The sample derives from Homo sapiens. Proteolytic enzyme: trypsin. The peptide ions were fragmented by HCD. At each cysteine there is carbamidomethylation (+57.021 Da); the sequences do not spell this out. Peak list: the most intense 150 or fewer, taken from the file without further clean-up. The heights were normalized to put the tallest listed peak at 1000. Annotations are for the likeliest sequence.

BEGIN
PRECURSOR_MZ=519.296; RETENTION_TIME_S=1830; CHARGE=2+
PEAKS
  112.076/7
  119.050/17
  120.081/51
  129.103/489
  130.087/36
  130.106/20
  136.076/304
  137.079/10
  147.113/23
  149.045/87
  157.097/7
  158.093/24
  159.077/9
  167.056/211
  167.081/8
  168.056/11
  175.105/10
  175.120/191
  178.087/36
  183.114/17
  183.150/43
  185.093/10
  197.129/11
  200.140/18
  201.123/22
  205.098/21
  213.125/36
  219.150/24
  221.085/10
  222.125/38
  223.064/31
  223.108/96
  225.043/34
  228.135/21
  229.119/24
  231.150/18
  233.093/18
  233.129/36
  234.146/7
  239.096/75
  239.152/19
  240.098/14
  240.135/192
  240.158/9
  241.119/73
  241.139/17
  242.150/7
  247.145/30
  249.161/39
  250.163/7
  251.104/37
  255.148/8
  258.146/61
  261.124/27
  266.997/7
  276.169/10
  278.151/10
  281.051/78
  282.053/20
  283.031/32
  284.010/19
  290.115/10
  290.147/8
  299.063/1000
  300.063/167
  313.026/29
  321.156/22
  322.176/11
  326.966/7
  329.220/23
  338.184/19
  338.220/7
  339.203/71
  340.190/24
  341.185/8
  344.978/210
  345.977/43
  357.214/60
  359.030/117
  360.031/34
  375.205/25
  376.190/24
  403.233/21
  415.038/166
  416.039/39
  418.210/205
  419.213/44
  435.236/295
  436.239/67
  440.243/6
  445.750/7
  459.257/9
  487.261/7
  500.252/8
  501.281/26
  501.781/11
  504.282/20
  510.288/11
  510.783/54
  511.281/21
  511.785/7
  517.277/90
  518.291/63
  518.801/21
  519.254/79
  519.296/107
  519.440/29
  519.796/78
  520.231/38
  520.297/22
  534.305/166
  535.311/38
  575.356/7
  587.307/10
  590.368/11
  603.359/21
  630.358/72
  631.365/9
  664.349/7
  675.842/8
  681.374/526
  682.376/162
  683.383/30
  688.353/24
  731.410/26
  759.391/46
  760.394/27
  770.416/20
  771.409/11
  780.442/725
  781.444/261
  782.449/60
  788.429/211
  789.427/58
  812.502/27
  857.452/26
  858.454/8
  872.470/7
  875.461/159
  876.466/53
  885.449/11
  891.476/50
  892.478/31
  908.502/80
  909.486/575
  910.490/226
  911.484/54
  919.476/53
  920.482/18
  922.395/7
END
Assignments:
175.120: y_1 +R
338.184: y_2 +Y
435.236: y_3 +P
534.305: y_4 +V
681.374: y_5 +F
780.442: y_6 +V
909.486: y_7 +Q[Deamidated]
258.146: b_2 +KQ[Deamidated]
357.214: b_3 +V
504.282: b_4 +F
158.093: y_1-NH3
321.156: y_2-NH3
418.210: y_3-NH3
517.277: y_4-NH3
664.349: y_5-NH3
240.135: b_2-H2O
241.119: b_2-NH3
339.203: b_3-H2O
340.190: b_3-NH3
487.261: b_4-NH3
329.220: a_3
510.288: parent-H2O++
510.783: parent-NH3++
519.296: parent++
197.129: internal-VP
201.123: internal-Q[Deamidated]V-CO
219.150: internal-VF-CO
229.119: internal-Q[Deamidated]V
233.129: internal-PY-CO
247.145: internal-VF
261.124: internal-PY
376.190: internal-Q[Deamidated]VF
120.081: F immonium
136.076: Y immonium
137.079: Y immonium 13C
241.139: b_2-H2O 13C
419.213: y_3-NH3 13C
436.239: y_3 13C
511.281: parent-NH3++ 13C
511.785: parent-NH3++ 13C2
519.796: parent++ 13C
520.297: parent++ 13C2
535.311: y_4 13C
682.376: y_5 13C
683.383: y_5 13C2
781.444: y_6 13C
782.449: y_6 13C2
910.490: y_7 13C
Leading candidate: KQ[Deamidated]VFVPYR
Confidence: firm
Lower-ranked matches: none
Intensity explained: 50%
Bond coverage: 7 of 7
Protein match: Kinesin-like protein KIF16B (KIF16B, Q96L93)
Location: 304-311
Species: Homo sapiens
Measured neutral mass: 1036.577 Da
Stretches of unproven order: none